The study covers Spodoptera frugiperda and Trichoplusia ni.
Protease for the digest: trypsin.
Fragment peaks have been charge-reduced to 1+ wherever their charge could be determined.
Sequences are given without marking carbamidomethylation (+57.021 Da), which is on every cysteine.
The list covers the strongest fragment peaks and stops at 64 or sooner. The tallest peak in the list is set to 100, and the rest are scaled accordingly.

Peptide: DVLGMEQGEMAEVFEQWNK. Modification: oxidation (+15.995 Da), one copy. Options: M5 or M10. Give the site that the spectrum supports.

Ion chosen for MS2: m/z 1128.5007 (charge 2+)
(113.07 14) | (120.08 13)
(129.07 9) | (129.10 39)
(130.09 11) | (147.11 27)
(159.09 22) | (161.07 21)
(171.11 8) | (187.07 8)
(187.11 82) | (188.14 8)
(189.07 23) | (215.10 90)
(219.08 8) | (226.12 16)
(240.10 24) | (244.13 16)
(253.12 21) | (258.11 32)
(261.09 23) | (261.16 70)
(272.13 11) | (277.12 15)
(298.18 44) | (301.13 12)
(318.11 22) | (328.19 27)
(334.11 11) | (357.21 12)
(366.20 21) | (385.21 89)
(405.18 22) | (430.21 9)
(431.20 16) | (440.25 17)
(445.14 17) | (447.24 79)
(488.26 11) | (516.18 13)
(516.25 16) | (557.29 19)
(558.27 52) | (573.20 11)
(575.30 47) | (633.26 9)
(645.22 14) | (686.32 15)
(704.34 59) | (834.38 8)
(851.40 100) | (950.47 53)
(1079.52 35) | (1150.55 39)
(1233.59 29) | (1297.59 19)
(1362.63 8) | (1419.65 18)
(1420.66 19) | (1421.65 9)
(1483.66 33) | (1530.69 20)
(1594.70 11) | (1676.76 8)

The site that agrees with b5 at 516.25, y10 at 1297.59 and y12 at 1483.66 is M10 and not M5. The modified site is M10, giving DVLGMEQGEM[+15.9949]AEVFEQWNK.

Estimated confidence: very high, 99%
Assigned peaks:
| m/z | ion |
|---|---|
| 851.40 | y6 |
| 215.10 | b2 |
| 385.21 | b4 |
| 187.11 | a2 |
| 447.24 | y3 |
| 261.16 | y2 |
| 704.34 | y5 |
| 950.47 | y7 |
| 558.27 | y4-NH3 |
| 575.30 | y4 |
| 1150.55 | y9 |
| 129.10 | y1-H2O |
| 1079.52 | y8 |
| 1483.66 | y12 |
| 258.11 | EQ internal |
| 1233.59 | y10-CH4SO |
| 328.19 | b3 |
| 147.11 | y1 |
| 240.10 | EQ-H2O internal |
| 189.07 | GM internal |
| 261.09 | ME internal |
| 318.11 | GME internal |
| 159.09 | immonium W |
| 405.18 | FEQ internal |
| 161.07 | GM-CO internal |
| 1297.59 | y10 |
| 1420.66 | y12-CH4SO isotope |
| 557.29 | y4-H2O |
| 1419.65 | y12-CH4SO |
| 516.25 | b5 |
| 431.20 | LGME internal |
| 244.13 | y2-NH3 |
| 686.32 | y5-H2O |
| 277.12 | FE internal |
| 120.08 | immonium F |
| 301.13 | WN internal |
| 357.21 | a4 |
| 130.09 | y1-NH3 |
| 334.11 | GEM[+15.9949] internal |
| 187.07 | GE internal |
| 1676.76 | y14-CH4SO |
| 1362.63 | y11-CH4SO |
| 834.38 | y6-NH3 |
| 171.11 | LG internal |
| 219.08 | M[+15.9949]A internal |